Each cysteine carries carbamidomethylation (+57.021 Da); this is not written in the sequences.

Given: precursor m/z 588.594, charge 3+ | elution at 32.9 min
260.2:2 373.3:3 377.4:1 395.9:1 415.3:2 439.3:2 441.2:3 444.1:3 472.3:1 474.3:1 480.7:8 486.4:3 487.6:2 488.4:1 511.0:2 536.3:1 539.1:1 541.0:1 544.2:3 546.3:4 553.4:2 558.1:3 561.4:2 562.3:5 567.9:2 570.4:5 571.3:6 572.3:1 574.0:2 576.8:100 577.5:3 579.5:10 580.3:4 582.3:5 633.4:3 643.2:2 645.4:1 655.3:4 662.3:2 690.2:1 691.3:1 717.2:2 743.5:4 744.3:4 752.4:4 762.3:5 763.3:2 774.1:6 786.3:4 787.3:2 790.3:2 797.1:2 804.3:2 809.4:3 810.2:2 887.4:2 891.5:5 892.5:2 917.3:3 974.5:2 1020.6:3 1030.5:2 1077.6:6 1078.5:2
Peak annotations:
  441.2 y3 +YMK
  655.3 y5 +DV
  786.3 y6 +M
  444.1 y7²⁺ +T
  643.2 b6
  790.3 b7 +F
  439.3 b8²⁺ +S
  809.4 b14²⁺
  260.2 y2-H2O
  480.7 b9-H2O²⁺
  787.3 y6 isotope
First choice: NQAEEAFSTMDVYMK
How sure: 90%
Theoretical neutral mass: 1762.7542 Da; Matched intensity: 13%; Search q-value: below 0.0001

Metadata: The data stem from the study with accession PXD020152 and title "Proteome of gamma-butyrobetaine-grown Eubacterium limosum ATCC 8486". The sample originates from Eubacterium limosum. Experimental condition: strain: ATCC 8486; genome: CP019962.1; material: cells; treatment: gamma-butyrobetaine as growth substrate; dose: 50 mM; medium: defined anaerobic low salt medium. Proteins were digested with trypsin. Acquisition instrument: Orbitrap Fusion. MS2 resolution: low (0.5 m/z tolerance).